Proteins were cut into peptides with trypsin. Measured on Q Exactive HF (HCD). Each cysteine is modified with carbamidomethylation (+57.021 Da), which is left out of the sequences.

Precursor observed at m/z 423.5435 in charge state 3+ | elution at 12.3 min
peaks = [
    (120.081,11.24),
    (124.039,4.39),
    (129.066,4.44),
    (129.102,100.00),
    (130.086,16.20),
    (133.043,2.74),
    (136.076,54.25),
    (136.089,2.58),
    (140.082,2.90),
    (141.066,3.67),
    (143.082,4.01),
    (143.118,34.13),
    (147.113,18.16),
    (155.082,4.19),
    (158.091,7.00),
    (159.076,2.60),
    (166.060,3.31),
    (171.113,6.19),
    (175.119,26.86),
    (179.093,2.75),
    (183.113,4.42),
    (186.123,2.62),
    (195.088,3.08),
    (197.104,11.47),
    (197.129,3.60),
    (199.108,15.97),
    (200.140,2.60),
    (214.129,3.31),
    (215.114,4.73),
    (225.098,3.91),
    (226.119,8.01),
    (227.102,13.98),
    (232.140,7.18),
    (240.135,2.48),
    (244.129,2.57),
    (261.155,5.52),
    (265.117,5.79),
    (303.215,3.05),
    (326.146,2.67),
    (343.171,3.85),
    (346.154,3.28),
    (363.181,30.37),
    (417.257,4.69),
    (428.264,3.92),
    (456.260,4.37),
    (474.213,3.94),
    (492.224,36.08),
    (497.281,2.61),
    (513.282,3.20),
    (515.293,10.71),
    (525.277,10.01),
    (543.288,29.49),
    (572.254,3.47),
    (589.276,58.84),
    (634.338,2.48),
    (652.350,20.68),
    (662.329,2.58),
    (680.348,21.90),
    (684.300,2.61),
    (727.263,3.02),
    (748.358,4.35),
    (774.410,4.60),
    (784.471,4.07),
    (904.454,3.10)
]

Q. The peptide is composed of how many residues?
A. It has 11 residues.

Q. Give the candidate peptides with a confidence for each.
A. GRELSHPEMGR (very strong)

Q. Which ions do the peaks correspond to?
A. y1 175.119, y2 232.140, y3 363.181, y4 492.224, y5 589.276, b2 214.129, b3 343.171, b4 456.260, b5 543.288, b6 680.348, y1-NH3 158.091, y2-NH3 215.114, y3-NH3 346.154, y4-H2O 474.213, y5-NH3 572.254, b2-NH3 197.104, b3-NH3 326.146, b5-H2O 525.277, a4 428.264, a5 515.293, a6 652.350